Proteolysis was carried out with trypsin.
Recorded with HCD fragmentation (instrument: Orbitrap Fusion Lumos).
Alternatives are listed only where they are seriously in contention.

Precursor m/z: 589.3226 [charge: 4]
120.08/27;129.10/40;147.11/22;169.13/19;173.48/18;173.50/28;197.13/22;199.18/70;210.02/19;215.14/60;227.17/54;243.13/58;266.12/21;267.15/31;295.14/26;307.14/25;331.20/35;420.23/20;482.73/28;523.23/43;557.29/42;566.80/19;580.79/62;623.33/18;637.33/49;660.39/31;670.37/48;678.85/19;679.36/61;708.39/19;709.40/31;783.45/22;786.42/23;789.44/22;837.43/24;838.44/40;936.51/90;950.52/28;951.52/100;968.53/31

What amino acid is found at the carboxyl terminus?
K, that is, lysine.

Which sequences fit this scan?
{"HQQEPTKDPVILNALLHIC(cam)K": 0.99}

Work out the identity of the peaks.
129.10  y(1)-H2O
147.11  y(1)
266.12  b(2)
307.14  y(2)
420.23  y(3)
482.73  b(8)^2+
523.23  b(4)
557.29  y(4)
580.79  b(10)^2+
637.33  b(11)^2+
670.37  y(5)
783.45  y(6)
786.42  b(14)^2+
951.52  y(8)-NH3
968.53  y(8)
Likely also present: LLLETYLPSK, 2+, precursor 588.85. Ions: b(2) 227.17, y(3) 331.20, y(6) 708.39, y(7) 837.43, y(8) 950.52